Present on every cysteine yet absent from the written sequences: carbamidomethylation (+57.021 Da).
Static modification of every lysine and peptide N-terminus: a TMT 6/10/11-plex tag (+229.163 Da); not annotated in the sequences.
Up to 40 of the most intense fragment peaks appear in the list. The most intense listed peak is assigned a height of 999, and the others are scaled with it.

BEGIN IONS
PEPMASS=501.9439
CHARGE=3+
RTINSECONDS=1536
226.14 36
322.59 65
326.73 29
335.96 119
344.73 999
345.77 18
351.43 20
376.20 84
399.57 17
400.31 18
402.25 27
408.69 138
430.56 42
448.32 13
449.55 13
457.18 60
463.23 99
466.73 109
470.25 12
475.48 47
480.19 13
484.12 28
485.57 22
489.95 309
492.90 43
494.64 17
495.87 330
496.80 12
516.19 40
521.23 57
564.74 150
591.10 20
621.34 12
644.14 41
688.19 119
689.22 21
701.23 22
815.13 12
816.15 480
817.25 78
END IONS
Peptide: SAGAQGDPQSK - 99%
Modified residues: only the fixed ones | Molecular formula: C57[13C]8H108N16[15N]2O22 | Precursor error: +0.3 ppm | Intensity explained: 74% | Backbone bonds with an ion: 7 of 10
Annotated peaks:
322.59,b5(2+)
344.73,y4(2+)
376.20,y1
402.25,y5(2+)
408.69,b7(2+)
430.56,y6(2+)
457.18,b8(2+)
463.23,y2
495.87,precursor-18(3+)
516.19,b4
564.74,b10(2+)
644.14,b5
688.19,y4
689.22,y4 M+1
701.23,b6
816.15,b7
817.25,b7 M+1

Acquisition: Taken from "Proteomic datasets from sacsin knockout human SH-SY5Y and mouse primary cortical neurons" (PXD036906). The sample comes from Mus musculus. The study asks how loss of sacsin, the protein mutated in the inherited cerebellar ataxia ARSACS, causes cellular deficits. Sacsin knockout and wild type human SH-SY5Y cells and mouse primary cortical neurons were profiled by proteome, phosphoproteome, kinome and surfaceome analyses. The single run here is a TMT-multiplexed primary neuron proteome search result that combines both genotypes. Protease: trypsin. Acquired with CID fragmentation. Fragment masses are of low resolution, good to about 0.5 m/z.